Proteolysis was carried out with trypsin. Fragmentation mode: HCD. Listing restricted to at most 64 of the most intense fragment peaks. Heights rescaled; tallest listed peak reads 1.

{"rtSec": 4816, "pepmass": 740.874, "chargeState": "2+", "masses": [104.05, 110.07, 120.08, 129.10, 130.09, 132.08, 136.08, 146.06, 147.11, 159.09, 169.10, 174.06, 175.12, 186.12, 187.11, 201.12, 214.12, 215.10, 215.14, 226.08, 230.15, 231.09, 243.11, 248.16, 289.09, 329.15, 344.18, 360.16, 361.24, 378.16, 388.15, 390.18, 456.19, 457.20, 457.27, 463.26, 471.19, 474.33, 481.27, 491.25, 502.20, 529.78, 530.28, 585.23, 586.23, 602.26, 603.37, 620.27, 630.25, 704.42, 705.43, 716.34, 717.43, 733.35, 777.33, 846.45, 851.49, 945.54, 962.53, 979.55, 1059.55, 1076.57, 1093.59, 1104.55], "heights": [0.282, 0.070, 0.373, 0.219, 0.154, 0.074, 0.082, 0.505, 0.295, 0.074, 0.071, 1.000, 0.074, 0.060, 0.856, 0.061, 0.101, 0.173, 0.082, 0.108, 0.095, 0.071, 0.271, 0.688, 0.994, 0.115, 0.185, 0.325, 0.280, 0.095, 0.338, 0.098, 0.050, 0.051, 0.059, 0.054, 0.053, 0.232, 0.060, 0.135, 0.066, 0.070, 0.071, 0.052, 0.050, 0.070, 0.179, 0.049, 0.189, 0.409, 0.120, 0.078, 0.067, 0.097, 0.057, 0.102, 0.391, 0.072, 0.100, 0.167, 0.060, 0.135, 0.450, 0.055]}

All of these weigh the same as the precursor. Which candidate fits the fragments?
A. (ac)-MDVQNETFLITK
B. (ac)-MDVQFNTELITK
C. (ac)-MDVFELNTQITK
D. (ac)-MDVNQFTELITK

(ac)-MDVNQFTELITK, listed as D. Looking at matched b and y ions, we get 10 for A, 11 for B, 7 for C and 15 for D.

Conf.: secure
Fragment matches:
147.11 y1
248.16 y2
361.24 y3
474.33 y4
603.37 y5
704.42 y6
851.49 y7
979.55 y8
1093.59 y9
174.06 b1
289.09 b2
388.15 b3
502.20 b4
630.25 b5
777.33 b6
129.10 y1-H2O
130.09 y1-NH3
230.15 y2-H2O
962.53 y8-NH3
481.27 y8-H2O^2+
1076.57 y9-NH3
146.06 a1
360.16 a3
186.12 int. VN-CO
187.11 int. DV-CO
214.12 int. VN
215.10 int. DV
215.14 int. IT
243.11 int. NQ
329.15 int. DVN
344.18 int. TEL
378.16 int. FTE
390.18 int. NQF
457.27 int. TELI
491.25 int. FTEL
104.05 imm. M
120.08 imm. F